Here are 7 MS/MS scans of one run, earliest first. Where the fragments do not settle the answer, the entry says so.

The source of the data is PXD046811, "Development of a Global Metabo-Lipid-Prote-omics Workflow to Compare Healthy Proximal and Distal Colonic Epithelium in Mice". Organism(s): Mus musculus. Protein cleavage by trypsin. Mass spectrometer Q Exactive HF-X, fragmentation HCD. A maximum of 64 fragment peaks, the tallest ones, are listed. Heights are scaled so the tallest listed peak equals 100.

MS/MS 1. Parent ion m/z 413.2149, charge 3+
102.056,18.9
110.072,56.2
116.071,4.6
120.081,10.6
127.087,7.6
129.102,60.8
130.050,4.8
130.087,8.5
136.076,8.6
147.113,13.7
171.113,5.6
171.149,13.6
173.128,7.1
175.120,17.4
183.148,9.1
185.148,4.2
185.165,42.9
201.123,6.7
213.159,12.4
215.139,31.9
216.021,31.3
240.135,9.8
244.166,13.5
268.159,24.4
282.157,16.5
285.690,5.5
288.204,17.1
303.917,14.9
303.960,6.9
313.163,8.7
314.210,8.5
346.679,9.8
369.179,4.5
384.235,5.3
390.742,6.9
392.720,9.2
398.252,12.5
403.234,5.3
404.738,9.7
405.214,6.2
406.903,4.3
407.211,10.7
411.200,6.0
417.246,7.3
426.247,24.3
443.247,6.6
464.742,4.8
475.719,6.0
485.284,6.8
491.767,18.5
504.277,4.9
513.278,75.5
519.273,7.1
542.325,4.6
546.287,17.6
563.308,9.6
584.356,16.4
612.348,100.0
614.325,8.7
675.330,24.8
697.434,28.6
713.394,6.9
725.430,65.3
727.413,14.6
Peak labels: 102.06 E immonium; 110.07 H immonium; 120.08 b_2-H2O 2+; 175.12 y_1; 240.14 b_2-NH3; 288.20 y_2; 346.68 b_7 2+; 407.21 precursor-H2O 3+; 411.20 b_8 2+; 417.25 y_3; 475.72 b_9 2+; 546.29 y_4; 675.33 b_7-NH3
Top candidate: KQGHPGSEELR, fair, 70%

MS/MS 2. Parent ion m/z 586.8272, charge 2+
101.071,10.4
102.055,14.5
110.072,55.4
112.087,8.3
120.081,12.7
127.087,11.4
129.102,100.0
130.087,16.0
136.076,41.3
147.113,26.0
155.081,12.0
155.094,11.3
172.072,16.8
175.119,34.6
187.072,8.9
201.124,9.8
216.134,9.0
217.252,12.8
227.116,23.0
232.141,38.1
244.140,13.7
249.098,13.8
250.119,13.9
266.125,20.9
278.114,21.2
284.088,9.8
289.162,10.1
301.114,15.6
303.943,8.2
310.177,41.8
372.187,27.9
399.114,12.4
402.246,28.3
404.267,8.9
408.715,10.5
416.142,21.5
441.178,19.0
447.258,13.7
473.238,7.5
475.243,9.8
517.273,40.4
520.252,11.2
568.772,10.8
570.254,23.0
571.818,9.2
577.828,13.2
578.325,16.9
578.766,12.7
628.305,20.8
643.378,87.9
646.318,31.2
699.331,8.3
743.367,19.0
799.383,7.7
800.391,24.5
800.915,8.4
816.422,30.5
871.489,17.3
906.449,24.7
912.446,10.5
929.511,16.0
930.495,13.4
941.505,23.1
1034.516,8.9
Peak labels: 102.06 E immonium; 112.09 R-NH3 immonium; 175.12 y_1; 227.12 b_2-NH3; 232.14 y_2; 244.14 b_2; 408.72 y_8 2+; 816.42 y_8; 929.51 y_9; 941.51 b_9
Top candidate: SRLPASLSEGR, good, 90%
Modified residues: none
Formula: C48H85N17O17
Precursor mass error: +7.6 ppm
Bond coverage: 4 of 10
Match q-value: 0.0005
Stretches of unproven order: S1-R2, P4-E9

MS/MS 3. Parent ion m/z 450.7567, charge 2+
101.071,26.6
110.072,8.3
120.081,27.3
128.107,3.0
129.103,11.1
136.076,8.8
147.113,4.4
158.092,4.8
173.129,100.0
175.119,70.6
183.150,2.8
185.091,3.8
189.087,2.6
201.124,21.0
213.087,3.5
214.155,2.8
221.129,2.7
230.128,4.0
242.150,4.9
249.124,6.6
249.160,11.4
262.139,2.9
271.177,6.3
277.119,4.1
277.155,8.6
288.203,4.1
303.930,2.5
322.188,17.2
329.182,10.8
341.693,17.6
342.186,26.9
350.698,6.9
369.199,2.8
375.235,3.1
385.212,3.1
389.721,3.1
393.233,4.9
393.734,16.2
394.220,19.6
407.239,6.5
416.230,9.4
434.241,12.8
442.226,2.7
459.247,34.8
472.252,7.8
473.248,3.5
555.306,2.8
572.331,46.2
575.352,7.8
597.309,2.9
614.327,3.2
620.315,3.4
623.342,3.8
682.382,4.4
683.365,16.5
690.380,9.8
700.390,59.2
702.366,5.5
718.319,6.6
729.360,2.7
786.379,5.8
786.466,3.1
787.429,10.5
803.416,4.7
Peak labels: 101.07 Q immonium; 110.07 H immonium; 120.08 F immonium; 158.09 y_1-NH3; 173.13 a_2; 175.12 y_1; 201.12 b_2; 214.16 int(LQ-CO); 242.15 int(LQ); 322.19 y_2; 329.18 b_3; 342.19 y_5-NH3 2+; 350.70 y_5 2+; 407.24 y_6 2+; 459.25 y_3; 555.31 y_4-NH3; 572.33 y_4; 683.37 y_5-NH3; 700.39 y_5
Top candidate: SLQLHFR, firm, 99%
Modified residues: none
Formula: C41H65N13O10
Precursor mass error: +1.2 ppm
Bond coverage: 6 of 6
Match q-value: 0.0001
Stretches of unproven order: none

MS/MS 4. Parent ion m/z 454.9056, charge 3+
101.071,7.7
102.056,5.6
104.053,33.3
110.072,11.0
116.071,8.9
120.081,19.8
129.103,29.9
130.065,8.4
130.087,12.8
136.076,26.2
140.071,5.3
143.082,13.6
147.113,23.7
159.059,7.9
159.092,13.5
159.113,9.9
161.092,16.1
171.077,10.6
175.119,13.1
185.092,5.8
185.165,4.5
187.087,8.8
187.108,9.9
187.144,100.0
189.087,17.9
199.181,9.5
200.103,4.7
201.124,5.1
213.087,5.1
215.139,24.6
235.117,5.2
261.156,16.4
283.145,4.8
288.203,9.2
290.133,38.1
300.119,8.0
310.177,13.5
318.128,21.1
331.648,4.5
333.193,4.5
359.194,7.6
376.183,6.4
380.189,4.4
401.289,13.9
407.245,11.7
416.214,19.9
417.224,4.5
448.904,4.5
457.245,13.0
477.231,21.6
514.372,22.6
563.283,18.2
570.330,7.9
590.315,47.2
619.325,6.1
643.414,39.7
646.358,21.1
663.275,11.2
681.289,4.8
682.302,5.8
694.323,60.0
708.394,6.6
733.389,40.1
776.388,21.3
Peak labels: 101.07 a_1; 102.06 E immonium; 110.07 H immonium; 120.08 F immonium; 129.10 y_1-H2O; 130.09 y_1-NH3; 136.08 Y immonium; 147.11 y_1; 213.09 b_2-NH3; 310.18 y_2; 331.65 b_6-H2O 2+; 448.90 precursor-H2O 3+; 457.25 y_3; 570.33 y_4; 663.28 b_6-NH3
Top candidate: QTPHSEIIFYK, fair, 75%

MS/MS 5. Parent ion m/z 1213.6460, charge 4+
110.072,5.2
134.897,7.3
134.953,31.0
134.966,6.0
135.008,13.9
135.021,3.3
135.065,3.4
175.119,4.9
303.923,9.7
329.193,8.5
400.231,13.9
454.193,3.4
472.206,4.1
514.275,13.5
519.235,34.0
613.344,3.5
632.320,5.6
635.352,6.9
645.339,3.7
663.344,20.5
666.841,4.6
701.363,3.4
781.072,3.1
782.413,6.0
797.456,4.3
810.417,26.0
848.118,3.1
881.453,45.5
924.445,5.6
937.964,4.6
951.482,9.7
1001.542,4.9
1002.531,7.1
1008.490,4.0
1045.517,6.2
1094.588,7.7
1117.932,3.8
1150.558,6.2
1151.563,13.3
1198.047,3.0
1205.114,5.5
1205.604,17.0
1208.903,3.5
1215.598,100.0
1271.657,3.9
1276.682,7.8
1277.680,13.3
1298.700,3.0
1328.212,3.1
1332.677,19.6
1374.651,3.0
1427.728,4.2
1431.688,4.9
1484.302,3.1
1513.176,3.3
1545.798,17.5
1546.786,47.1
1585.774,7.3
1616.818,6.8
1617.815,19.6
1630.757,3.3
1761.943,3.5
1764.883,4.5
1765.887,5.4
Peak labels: none
Top candidate: unknown

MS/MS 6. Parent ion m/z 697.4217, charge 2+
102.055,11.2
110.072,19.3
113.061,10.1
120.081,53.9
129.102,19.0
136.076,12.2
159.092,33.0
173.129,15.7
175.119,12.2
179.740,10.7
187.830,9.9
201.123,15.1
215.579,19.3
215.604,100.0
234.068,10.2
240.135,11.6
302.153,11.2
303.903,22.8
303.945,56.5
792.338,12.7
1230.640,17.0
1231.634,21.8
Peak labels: none
Top candidate: no reliable match

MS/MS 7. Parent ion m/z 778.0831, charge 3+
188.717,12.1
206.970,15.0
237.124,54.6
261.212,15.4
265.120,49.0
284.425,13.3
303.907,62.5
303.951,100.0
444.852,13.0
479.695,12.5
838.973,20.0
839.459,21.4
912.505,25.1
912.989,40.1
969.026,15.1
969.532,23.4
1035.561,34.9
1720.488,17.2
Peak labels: 237.12 a_2; 265.12 b_2; 838.97 y_15 2+; 912.51 y_16 2+; 969.03 y_17 2+; 969.53 y_17 2+ iso1
Top candidate: TYMLFGSDRLELLAYLLGEK, tentative, 60%